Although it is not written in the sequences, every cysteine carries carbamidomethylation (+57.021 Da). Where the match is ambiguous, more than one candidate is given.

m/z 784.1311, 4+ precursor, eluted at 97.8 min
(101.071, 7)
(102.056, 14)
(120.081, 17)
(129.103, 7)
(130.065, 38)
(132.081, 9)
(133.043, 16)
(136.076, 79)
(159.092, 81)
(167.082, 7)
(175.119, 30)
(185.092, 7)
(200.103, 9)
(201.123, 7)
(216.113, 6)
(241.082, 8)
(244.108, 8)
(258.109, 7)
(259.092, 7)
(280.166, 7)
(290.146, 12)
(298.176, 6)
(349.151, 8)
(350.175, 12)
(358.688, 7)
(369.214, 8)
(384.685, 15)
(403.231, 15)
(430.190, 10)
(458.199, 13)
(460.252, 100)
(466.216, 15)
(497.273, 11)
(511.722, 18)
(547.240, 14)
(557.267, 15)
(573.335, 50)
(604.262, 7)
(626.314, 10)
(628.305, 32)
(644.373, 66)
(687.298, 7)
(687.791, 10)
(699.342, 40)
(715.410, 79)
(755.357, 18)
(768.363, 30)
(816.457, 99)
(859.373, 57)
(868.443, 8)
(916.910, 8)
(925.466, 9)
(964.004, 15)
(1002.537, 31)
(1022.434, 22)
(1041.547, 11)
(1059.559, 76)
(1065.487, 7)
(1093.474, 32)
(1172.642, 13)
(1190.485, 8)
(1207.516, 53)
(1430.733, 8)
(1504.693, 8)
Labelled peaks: y1 +R 175.119 | y2 +D 290.146 | y3 +L 403.231 | y4 +G 460.252 | y5 +L 573.335 | y6 +A 644.373 | y7 +A 715.410 | y8 +T 816.457 | y9 +W 1002.537 | y10 +G 1059.559 | y11 +L 1172.642 | y13 +EE 1430.733 | y18 2+ 964.004 | b4 458.199 | b5 +V 557.267 | b6 +A 628.305 | b7 +A 699.342 | b7 2+ 350.175 | b8 +C 859.373 | b8 2+ 430.190 | b9 +Y 1022.434 | b9 2+ 511.722 | b10 +A 1093.474 | b10 2+ 547.240 | b11 +N 1207.516 | b11 2+ 604.262 | b14 +PSL 1504.693 | b17 2+ +AQE 916.910 | y10-H2O 1041.547 | b11-NH3 1190.485 | b13-H2O 2+ 687.298 | b13-NH3 2+ 687.791 | PS-H2O internal 167.082 | PS internal 185.092 | AQ internal 200.103 | SL internal 201.123 | GW-CO internal 216.113 | EE-H2O internal 241.082 | GW internal 244.108 | QE internal 258.109 | EE internal 259.092 | PSL-H2O internal 280.166 | PSL internal 298.176 | YAN internal 349.151 | PSLA internal 369.214 | PSLAQ internal 497.273 | PSLAQE internal 626.314 | Imm-Q 101.071 | Imm-E 102.056 | Imm-C(cam) 133.043 | Imm-Y 136.076 | Imm-W 159.092
Top hit: REGDVAACYANPSLAQEELGWTAALGLDR
Chance of being right: 99%
PTMs: only the fixed ones; Monoisotopic mass: 3132.4935 Da; Precursor mass error: +0.6 ppm; Bond coverage: 22 of 28; Organism: Homo sapiens; Residues whose order the peaks leave open: R1-D4, P12-L14, A15-Q16

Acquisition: Organism of origin: Homo sapiens. Digested with trypsin. Fragmentation | HCD.